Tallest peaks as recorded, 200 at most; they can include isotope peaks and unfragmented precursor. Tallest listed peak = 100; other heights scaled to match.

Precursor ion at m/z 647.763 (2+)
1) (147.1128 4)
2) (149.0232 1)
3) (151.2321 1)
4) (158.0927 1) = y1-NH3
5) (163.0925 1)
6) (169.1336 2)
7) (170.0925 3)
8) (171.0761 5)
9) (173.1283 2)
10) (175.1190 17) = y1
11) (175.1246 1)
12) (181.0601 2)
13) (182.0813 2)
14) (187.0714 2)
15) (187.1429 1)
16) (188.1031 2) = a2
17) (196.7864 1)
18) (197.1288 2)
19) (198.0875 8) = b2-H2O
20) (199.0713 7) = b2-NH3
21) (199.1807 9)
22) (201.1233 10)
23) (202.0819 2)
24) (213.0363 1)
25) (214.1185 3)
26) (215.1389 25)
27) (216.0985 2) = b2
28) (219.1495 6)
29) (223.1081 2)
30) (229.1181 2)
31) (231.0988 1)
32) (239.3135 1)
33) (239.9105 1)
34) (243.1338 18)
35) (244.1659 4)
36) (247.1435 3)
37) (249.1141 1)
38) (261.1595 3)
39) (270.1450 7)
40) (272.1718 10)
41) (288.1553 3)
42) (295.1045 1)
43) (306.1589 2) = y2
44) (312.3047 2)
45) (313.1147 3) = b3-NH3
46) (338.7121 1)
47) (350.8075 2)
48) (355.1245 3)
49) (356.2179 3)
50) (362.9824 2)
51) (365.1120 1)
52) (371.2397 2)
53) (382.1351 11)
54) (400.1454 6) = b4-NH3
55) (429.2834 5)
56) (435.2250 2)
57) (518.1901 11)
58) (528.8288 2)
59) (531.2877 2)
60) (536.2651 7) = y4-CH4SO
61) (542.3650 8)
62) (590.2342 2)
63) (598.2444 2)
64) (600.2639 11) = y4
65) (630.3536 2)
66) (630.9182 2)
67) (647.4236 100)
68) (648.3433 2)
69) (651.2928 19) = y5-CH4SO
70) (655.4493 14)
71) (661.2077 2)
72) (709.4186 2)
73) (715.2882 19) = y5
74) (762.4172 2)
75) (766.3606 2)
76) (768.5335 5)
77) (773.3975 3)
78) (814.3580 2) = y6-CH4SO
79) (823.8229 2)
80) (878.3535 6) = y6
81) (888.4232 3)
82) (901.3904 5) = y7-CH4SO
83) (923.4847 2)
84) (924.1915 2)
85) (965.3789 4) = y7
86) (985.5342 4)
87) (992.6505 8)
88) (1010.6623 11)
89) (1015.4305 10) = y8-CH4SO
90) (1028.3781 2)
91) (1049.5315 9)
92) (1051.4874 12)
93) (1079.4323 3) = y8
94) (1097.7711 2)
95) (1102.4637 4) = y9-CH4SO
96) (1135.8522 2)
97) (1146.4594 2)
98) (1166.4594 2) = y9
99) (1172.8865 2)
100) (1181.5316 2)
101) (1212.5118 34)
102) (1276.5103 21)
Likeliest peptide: QSNSYDM(ox)FMR - fairly confident
Mods: oxidation on M7 | Chemical formula: C53H79N15O19S2 | Bonds covered: 8 of 9 | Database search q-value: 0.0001 | Measured neutral mass: 1293.511 Da | Order not shown by the fragments: M7-F8

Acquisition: The sample under study is from Mus musculus. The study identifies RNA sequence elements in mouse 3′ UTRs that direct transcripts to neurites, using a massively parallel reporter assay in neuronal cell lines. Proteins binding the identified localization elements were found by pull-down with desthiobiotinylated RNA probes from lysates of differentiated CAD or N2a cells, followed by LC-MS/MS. Recorded for this sample: material: RNA pull-down eluate from differentiated neuronal cell lysate; extract: desthiobiotinylated RNA affinity purification. The peptides come from proteins digested with trypsin. Instrument | Q Exactive HF. Fragment m/z values are singly charged equivalents where a charge could be assigned, and as recorded otherwise.